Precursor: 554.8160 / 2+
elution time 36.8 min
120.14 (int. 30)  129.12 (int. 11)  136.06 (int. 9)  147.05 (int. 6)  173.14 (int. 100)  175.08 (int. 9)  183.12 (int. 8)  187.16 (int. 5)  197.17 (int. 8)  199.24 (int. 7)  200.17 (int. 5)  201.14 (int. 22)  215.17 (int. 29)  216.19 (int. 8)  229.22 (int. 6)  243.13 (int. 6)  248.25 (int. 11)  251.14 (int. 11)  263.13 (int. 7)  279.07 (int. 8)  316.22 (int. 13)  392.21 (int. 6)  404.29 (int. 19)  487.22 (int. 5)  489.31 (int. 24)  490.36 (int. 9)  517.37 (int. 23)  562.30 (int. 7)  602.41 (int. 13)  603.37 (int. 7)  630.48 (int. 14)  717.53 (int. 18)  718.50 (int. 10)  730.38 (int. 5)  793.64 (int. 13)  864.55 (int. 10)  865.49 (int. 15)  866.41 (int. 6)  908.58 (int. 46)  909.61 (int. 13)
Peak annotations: {"y1-H2O": 129.12, "imm Y": 136.06, "y1": 147.05, "a2": 173.14, "b2-H2O": 183.12, "b2": 201.14, "y2": 248.25, "b3": 316.22, "y4": 404.29, "y5": 517.37, "y6": 630.48, "y7": 793.64, "y8": 908.58, "y8 isotope": 909.61}
Best match: SLDYILGVTK [confident]
PTMs: none
Molecular formula: C51H85N11O16
Precursor mass error: -0.1 ppm
Matched intensity: 53%
Protein: Adenylosuccinate synthetase (purA, P57629)
Protein positions: 259-268
Precursor neutral mass: 1107.617 Da

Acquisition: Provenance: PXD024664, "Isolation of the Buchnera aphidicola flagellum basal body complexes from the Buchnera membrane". Derived from Buchnera aphidicola str. APS (Acyrthosiphon pisum). Sample details: strain: APS (symbiont of Acyrthosiphon pisum); material: Buchnera cells isolated from pea aphids; host: Acyrthosiphon pisum line LSR1, 4th instar. Proteolytic enzyme: trypsin. Spectra were acquired on Orbitrap Fusion. Fragment tolerance: 0.5 m/z.